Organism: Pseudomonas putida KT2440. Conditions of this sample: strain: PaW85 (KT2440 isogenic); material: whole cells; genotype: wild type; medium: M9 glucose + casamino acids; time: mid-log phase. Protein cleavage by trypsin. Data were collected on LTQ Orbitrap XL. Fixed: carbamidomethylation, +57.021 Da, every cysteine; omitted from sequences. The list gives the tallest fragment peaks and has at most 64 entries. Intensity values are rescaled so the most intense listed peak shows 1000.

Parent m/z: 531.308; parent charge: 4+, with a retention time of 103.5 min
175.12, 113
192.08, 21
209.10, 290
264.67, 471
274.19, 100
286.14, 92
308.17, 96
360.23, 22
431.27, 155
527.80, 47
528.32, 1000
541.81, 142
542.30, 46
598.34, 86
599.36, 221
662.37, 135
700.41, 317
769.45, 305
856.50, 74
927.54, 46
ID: AHVTKPVVSYIAGVTAPAGKR (very strong)
Theoretical neutral mass: 2121.2059 Da
Share of listed intensity explained: 84%
Cleavages seen: 12 of 20
Protein's organism: Pseudomonas putida
Measured neutral mass: 2121.203 Da
Stretches of unproven order: A1-H2, T4-Y10, G19-K20
Peak identities: 175.12 = y1, 360.23 = y3, 431.27 = y4, 528.32 = y5, 264.67 = y5^2, 599.36 = y6, 700.41 = y7, 856.50 = y9, 927.54 = y10, 209.10 = b2, 308.17 = b3, 541.81 = b10^2, 598.34 = b11^2, 662.37 = b13^2